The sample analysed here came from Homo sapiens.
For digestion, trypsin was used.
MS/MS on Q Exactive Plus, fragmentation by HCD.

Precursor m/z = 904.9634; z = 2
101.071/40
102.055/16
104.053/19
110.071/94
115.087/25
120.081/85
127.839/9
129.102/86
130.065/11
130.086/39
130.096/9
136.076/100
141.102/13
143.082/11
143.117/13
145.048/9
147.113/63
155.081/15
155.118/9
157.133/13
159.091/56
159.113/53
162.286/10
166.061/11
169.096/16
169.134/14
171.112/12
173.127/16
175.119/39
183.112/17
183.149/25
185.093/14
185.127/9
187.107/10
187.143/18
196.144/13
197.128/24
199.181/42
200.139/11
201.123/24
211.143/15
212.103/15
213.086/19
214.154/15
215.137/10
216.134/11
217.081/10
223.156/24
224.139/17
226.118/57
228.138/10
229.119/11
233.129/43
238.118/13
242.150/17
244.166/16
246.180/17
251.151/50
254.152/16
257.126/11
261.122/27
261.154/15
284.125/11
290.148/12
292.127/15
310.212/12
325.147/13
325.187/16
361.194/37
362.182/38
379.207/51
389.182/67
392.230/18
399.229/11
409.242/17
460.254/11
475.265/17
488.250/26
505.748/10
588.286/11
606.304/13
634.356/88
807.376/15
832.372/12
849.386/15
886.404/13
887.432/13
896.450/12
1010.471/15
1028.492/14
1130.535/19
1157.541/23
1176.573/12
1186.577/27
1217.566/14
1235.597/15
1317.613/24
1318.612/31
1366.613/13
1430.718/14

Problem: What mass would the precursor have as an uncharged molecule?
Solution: 1807.912 Da, calculated as (m/z − 1.00728) × 2.

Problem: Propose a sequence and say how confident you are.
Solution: QIHLMNSFGFPQYVK
Chance of being right: 0.99
Alternative assignments: none

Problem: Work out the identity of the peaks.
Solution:
a1: 101.071
immonium M: 104.053
immonium H: 110.071
immonium F: 120.081
y1-18: 129.102
y1-17: 130.086
immonium Y: 136.076
y1: 147.113
a2: 214.154
b2-18: 224.139
b2: 242.150
y2: 246.180
int(SFG): 292.127
b3-18: 361.194
b3-17: 362.182
b3: 379.207
int(PQY): 389.182
y3: 409.242
b4-17: 475.265
int(PQYV): 488.250
b9-18^2+: 505.748
b10^2+: 588.286
b5-17: 606.304
y5: 634.356
b7-17: 807.376
parent-17^2+: 896.450
b9-18: 1010.471
b9: 1028.492
b10-18: 1157.541
y10: 1186.577
y11: 1317.613
y11 iso1: 1318.612
y12: 1430.718